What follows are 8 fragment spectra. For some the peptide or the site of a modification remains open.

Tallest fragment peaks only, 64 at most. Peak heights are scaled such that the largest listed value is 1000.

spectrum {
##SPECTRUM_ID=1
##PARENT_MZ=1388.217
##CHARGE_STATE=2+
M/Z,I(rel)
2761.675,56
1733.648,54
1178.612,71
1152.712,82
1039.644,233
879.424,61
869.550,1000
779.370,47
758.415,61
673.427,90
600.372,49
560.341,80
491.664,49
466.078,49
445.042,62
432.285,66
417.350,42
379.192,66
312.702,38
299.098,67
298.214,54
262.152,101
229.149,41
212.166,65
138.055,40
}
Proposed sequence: AFDSNDSQTTVYEYLGIPVLQATIK picked at isotope +2
Estimated probability: 55%
Could also be: none of these 45%
Neutral mass: 2774.419 Da (M+2 peak)
Matched peaks:
432.285 y4
560.341 y5
673.427 y6
869.550 y8
1039.644 y10

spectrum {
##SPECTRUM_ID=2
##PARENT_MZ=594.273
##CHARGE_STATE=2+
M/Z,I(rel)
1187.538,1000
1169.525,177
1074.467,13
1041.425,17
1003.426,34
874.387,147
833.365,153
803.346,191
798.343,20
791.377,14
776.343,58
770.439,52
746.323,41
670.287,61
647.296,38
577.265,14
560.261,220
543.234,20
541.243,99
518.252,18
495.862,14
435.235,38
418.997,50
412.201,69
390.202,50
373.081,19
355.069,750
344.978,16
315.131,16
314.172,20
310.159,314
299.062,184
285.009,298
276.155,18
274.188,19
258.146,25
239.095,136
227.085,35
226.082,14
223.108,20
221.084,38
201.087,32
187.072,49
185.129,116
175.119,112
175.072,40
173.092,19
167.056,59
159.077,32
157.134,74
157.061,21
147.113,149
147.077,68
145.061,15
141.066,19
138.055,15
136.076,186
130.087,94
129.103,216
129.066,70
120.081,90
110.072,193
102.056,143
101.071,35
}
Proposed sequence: K[Biotin]GEEQNEK
Estimated probability: 40%
Could also be: none of these 60%
Neutral mass: 1186.531 Da
Matched peaks:
101.071 immonium Q
102.056 immonium E
129.103 y1-H2O
130.087 y1-NH3
147.113 y1
258.146 y2-H2O
276.155 y2
390.202 y3
412.201 b2
518.252 y4
541.243 b3
647.296 y5
670.287 b4
776.343 y6
798.343 b5
833.365 y7
1041.425 b7
1187.538 parent

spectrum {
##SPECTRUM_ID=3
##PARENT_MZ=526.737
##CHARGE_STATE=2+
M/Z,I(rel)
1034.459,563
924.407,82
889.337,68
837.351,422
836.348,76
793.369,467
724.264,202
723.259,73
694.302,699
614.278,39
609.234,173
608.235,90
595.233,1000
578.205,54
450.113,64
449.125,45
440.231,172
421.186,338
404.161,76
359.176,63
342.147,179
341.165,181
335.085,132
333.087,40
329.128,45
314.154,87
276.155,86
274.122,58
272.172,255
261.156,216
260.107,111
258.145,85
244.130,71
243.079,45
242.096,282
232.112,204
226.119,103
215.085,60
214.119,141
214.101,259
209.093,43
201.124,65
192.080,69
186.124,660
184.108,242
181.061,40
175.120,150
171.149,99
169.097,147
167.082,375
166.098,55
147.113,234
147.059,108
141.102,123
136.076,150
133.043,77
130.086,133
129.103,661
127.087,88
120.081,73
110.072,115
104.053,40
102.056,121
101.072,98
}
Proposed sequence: QMVVC[Propionamide]C[Carbamidomethyl]NK
Estimated probability: 90%
Neutral mass: 1051.459 Da; Residues whose order the peaks leave open: none
Matched peaks:
101.072 a1
104.053 immonium M
129.103 y1-H2O
130.086 y1-NH3
133.043 immonium C(cam)
147.113 y1
232.112 a2
242.096 b2-H2O
243.079 b2-NH3
244.130 y2-NH3
260.107 b2
261.156 y2
274.122 internal VC[Propionamide]
335.085 internal C[Propionamide]C[Carbamidomethyl]
341.165 b3-H2O
342.147 b3-NH3
359.176 b3
404.161 y3-NH3
421.186 y3
440.231 b4-H2O
449.125 internal C[Propionamide]C[Carbamidomethyl]N
578.205 y4-NH3
595.233 y4
614.278 b5-H2O
694.302 y5
793.369 y6
889.337 b7-NH3
924.407 y7

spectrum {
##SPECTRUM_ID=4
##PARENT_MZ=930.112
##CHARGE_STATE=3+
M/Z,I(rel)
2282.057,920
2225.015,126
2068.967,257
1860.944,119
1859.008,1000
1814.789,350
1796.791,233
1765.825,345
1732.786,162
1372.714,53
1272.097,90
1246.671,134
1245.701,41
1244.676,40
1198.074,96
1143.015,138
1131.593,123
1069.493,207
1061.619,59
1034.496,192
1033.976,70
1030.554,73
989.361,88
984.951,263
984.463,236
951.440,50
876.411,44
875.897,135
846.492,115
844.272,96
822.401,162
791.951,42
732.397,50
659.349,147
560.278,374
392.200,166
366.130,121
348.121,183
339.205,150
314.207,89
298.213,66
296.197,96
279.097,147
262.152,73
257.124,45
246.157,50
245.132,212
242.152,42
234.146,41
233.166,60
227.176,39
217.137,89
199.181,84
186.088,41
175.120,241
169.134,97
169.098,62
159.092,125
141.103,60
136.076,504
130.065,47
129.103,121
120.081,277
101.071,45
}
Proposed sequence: LMFLGSAVSDSC[Carbamidomethyl]IATVRPQGSSMESR picked at isotope +2
Estimated probability: 90%
Neutral mass: 2787.314 Da (M+2 peak); Residues whose order the peaks leave open: L1-M2, S9-D10, S11-E24
Matched peaks:
101.071 immonium Q
120.081 immonium F
175.120 y1
217.137 a2
245.132 b2
262.152 y2
348.121 internal SME
392.200 b3
984.463 y18++
1033.976 y19++
1069.493 y20++
1198.074 y23++
1765.825 y16
2225.015 y21
2282.057 y22

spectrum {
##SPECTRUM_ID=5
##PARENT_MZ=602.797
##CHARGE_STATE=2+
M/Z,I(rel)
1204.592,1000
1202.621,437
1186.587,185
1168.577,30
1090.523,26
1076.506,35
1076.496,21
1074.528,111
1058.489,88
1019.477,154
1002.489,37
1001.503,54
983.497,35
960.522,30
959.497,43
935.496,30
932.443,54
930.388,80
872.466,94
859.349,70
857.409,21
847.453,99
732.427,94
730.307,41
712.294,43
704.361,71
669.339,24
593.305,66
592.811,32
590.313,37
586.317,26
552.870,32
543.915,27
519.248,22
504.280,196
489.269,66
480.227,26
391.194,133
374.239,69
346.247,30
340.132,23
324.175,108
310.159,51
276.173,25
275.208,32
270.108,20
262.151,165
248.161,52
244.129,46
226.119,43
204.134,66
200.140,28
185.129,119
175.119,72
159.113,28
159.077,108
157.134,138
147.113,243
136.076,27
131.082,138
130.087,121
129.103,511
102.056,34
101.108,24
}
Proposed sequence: C[Pyro-carbamidomethyl]TLDKEEAKK
Estimated probability: 70%
Could also be: none of these 30%
Neutral mass: 1203.579 Da
Matched peaks:
101.108 immonium K
102.056 immonium E
129.103 y1-H2O
130.087 y1-NH3
147.113 y1
275.208 y2
340.132 b3-H2O
346.247 y3
586.317 y5-H2O
712.294 b6-H2O
730.307 b6
732.427 y6
847.453 y7
859.349 b7
930.388 b8
1058.489 b9
1204.592 parent

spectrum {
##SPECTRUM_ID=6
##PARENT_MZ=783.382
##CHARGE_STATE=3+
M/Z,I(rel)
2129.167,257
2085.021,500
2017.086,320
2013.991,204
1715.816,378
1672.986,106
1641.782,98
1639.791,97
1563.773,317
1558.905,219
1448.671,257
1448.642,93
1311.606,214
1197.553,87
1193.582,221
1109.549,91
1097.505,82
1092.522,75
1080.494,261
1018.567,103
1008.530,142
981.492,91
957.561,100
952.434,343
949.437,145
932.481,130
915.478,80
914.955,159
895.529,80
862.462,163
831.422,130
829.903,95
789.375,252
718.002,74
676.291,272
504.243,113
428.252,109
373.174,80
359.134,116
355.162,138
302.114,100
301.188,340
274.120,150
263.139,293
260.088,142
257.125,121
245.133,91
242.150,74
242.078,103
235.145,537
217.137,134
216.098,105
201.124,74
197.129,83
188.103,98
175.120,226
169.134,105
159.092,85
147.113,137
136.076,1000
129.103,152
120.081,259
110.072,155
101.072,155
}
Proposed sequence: VYAGQ[Deamidated]IGPLHNTFETYSFFR
Estimated probability: 75%
Could also be: VYAGQIGPLHNTFETYSFFR picked at isotope +1 10%
Deamidation and a 13C precursor both add about 1 Da.
Neutral mass: 2347.124 Da
Matched peaks under the best match:
110.072 immonium H
120.081 immonium F
136.076 immonium Y
175.120 y1
235.145 a2
245.133 b2-H2O
263.139 b2
829.903 y13++
914.955 y15++
949.437 y7
1197.553 y9
1311.606 y10
1448.671 y11
1641.782 y13-NH3
1715.816 y14

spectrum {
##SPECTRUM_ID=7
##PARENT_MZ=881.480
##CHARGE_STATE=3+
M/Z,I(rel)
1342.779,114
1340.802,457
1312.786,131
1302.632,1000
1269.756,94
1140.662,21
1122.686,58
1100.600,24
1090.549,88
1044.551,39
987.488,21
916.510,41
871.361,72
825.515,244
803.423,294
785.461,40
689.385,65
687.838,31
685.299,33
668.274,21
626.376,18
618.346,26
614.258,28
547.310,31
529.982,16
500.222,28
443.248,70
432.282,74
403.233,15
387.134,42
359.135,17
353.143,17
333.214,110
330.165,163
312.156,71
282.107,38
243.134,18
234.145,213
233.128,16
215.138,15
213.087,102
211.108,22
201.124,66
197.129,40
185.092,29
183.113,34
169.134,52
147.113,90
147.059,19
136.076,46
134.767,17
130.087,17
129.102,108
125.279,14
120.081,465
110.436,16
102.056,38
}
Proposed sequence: LSELLLRPVTFAPDC[Propionamide]LNAADVVSK
Estimated probability: 90%
Neutral mass: 2641.418 Da; Residues whose order the peaks leave open: L1-S2, L5-R7, P8-T10, P13-D14
Matched peaks:
102.056 immonium E
120.081 immonium F
129.102 y1-H2O
130.087 y1-NH3
147.113 y1
169.134 internal PV-CO
183.113 b2-H2O
185.092 internal PD-CO
197.129 internal PV
201.124 b2
213.087 internal PD
215.138 internal EL-CO
234.145 y2
243.134 internal EL
312.156 b3-H2O
330.165 b3
333.214 y3
387.134 internal PDC[Propionamide]
432.282 y4
443.248 b4
547.310 y5
614.258 internal PDC[Propionamide]LN
618.346 y6
626.376 b11-H2O++
685.299 internal PDC[Propionamide]LNA
689.385 y7
803.423 y8
825.515 b7
916.510 y9
1090.549 y10
1100.600 y20++
1122.686 b10
1269.756 b11
1302.632 y12
1340.802 b12

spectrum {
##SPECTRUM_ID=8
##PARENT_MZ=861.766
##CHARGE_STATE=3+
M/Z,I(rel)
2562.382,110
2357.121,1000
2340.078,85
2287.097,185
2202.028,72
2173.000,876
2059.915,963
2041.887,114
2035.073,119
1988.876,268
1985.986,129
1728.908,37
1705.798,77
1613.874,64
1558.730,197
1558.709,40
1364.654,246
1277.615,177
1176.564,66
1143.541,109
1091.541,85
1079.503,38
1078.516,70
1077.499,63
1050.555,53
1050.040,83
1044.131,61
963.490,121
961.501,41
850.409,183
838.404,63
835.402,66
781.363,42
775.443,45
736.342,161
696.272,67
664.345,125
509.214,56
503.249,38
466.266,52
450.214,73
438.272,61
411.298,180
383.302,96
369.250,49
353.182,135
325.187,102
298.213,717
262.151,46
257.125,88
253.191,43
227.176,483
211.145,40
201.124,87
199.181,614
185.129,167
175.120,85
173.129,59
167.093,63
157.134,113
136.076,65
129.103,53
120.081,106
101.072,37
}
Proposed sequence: LALASGGVDTFTSSVVNQVNLSSC[Carbamidomethyl]R picked at isotope +1
Estimated probability: 90%
Neutral mass: 2582.276 Da (M+1 peak); Residues whose order the peaks leave open: L1-A2, S5-Q18, N20-L21, S22-C24
Matched peaks:
101.072 immonium Q
120.081 immonium F
157.134 a2
175.120 y1
185.129 b2
298.213 b3
369.250 b4
438.272 b5-H2O
509.214 y4
736.342 y6
835.402 y7

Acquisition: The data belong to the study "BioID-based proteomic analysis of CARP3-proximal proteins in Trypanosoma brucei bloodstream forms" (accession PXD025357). The sample material stems from Trypanosoma brucei. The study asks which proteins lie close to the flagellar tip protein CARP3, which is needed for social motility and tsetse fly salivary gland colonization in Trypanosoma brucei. For digestion, trypsin was used. The instrument used was Q Exactive. Fragments with a clear isotope pattern were recalculated as singly charged ions.